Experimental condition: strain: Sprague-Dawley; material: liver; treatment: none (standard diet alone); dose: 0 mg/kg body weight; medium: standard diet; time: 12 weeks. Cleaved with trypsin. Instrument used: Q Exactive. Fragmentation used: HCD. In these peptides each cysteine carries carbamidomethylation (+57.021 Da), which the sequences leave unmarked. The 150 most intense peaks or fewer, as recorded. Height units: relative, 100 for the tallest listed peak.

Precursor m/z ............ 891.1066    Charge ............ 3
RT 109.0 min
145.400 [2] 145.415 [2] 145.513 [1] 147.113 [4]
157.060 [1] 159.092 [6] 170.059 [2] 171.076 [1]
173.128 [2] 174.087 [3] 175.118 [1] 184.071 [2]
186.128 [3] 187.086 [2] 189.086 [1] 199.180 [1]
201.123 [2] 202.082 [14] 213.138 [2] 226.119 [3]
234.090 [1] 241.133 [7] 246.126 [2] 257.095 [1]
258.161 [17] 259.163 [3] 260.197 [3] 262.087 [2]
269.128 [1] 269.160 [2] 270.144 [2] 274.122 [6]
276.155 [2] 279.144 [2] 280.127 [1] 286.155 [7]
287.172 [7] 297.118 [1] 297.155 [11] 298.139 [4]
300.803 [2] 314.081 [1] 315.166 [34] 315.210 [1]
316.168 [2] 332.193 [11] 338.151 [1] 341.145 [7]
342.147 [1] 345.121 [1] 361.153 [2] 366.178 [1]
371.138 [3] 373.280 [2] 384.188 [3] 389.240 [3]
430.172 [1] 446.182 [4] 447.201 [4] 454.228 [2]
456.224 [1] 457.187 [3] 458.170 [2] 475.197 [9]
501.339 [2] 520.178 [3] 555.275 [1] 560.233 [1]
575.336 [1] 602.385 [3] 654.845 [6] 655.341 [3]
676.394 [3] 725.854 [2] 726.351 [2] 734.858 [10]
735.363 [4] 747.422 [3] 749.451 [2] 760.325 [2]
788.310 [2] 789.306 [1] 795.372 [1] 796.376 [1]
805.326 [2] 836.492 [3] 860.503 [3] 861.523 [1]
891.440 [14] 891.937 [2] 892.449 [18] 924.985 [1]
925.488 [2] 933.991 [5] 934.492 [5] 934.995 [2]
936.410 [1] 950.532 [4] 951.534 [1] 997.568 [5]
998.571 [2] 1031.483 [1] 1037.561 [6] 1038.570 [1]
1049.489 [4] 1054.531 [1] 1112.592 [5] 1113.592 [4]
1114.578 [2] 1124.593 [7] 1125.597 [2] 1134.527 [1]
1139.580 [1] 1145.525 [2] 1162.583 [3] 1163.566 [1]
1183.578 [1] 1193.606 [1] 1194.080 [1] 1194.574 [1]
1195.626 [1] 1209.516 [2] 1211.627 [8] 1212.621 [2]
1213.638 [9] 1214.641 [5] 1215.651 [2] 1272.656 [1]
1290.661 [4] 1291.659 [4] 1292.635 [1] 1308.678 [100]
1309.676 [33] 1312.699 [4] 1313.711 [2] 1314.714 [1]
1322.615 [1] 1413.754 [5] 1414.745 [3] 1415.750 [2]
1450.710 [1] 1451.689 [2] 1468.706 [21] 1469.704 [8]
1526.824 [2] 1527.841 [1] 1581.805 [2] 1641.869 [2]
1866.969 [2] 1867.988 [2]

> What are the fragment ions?
y1: 147.11
y2: 276.16
y3: 389.24
y5: 575.34
y6: 676.39
y7: 747.42
y8: 860.50
y9: 997.57
y10: 1112.59
y11: 1213.64
y12: 1312.70
y13: 1413.75
y14: 1526.82
y15: 1641.87
y17: 1866.97
y17++: 933.99
b2: 286.16
b3: 446.18
b7: 805.33
y11-H2O: 1195.63
y17-H2O++: 924.99
y17-NH3++: 925.49
y20-NH3++: 1054.53
b7-NH3: 788.31
a2: 258.16
int. PQD: 341.15
int. VCT: 361.15
int. DHL: 366.18
int. PQDL: 454.23
int. PQDLT: 555.28
imm W: 159.09
a2 13C: 259.16
int. PQD 13C: 342.15
b7-NH3 13C: 789.31
y17++ 13C: 934.49
y17++ 13C2: 935.00
y9 13C: 998.57
y10 13C: 1113.59
y11 13C: 1214.64
y11 13C2: 1215.65
y12 13C: 1313.71
y12 13C2: 1314.71
y17 13C: 1867.99

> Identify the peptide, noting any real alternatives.
WVCTSGNPQDLTVTDHLATSVLEK
Assignment confidence: 99%
Not ruled out: nothing close

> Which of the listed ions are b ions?
b2, b3 and b7.

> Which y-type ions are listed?
y1, y2, y3, y5, y6, y7, y8, y9, y10, y11, y12, y13, y14, y15 and y17.

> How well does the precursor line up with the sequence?
We calculate m/z 891.1059, so the error is +0.8 ppm.